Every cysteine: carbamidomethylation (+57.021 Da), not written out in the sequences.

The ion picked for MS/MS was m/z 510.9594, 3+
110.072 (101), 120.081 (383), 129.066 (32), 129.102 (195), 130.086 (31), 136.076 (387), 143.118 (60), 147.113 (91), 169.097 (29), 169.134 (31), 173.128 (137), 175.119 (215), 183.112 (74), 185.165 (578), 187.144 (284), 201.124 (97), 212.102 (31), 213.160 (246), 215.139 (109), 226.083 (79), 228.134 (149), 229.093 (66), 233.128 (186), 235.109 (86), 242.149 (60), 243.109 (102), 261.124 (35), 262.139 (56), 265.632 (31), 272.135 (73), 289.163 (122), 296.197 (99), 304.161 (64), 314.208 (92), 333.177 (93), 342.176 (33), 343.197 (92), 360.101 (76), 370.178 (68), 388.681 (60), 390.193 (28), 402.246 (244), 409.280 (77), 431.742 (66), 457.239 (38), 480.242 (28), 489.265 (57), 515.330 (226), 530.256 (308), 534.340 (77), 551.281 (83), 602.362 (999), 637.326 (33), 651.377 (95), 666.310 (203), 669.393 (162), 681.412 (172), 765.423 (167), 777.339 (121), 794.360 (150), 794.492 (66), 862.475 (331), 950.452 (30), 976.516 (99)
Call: IVTIQNPYSLLNR 99%
Theoretical neutral mass: 1529.8566 Da; Mass error: -0.1 ppm; Explained intensity: 65%; Source protein: Protein tas (tas, P0A9T4)
Assignments: 175.119 [y1+], 289.163 [y2+], 402.246 [y3+], 515.330 [y4+], 602.362 [y5+], 765.423 [y6+], 862.475 [y7+], 431.742 [y7++], 976.516 [y8+], 213.160 [b2+], 314.208 [b3+], 669.393 [b6+], 272.135 [y2-NH3+], 296.197 [b3-H2O+], 409.280 [b4-H2O+], 651.377 [b6-H2O+], 185.165 [a2+], 173.128 [internal-VT-CO], 183.112 [internal-VT-H2O], 187.144 [internal-TI-CO], 201.124 [internal-VT], 212.102 [internal-NP], 215.139 [internal-TI], 228.134 [internal-LN], 233.128 [internal-PY-CO], 242.149 [internal-IQ], 243.109 [internal-QN], 261.124 [internal-PY], 343.197 [internal-TIQ], 457.239 [internal-TIQN], 136.076 [immonium Y]

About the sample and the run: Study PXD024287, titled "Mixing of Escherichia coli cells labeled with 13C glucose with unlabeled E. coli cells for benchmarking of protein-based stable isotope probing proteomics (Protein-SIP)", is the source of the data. This sample is of Escherichia coli origin. Protease used: trypsin. Instrument: Q Exactive Plus, HCD.